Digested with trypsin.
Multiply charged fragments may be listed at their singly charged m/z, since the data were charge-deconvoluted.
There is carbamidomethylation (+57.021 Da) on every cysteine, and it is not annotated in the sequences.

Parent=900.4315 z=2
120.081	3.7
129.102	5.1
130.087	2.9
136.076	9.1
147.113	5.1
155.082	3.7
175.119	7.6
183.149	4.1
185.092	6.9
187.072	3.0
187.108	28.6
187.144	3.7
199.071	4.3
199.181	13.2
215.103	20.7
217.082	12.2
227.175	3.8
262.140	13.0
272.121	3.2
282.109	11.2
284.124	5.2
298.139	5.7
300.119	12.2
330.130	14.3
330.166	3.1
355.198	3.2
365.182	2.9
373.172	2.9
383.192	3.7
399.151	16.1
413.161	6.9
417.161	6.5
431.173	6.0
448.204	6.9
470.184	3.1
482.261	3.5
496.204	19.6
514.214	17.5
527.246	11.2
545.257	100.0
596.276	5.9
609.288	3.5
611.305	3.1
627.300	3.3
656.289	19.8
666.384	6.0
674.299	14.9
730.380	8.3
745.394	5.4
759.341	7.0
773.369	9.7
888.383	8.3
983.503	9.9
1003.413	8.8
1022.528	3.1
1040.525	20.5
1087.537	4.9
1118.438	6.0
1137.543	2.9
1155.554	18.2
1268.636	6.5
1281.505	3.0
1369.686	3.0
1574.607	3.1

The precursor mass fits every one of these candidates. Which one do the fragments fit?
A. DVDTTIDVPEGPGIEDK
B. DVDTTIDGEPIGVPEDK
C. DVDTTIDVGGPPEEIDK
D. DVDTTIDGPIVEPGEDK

(D)
Matching b and y ions: 9 for A, 10 for B, 9 for C and 14 for D.

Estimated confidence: almost certain
Assignments: 147.113 y1, 262.140 y2, 448.204 y4, 545.257 y5, 674.299 y6, 773.369 y7, 983.503 y9, 1040.525 y10, 1155.554 y11, 1268.636 y12, 1369.686 y13, 215.103 b2, 330.130 b3, 431.173 b4, 129.102 y1-H2O, 130.087 y1-NH3, 373.172 y3-H2O, 527.246 y5-H2O, 656.289 y6-H2O, 1137.543 y11-H2O, 514.214 b5-H2O, 627.300 b6-H2O, 187.108 a2, 155.082 internal-GP, 187.072 internal-GE, 199.071 internal-DT-H2O, 217.082 internal-DT, 284.124 internal-EPG, 330.166 internal-TID, 383.192 internal-IDGP, 399.151 internal-PGED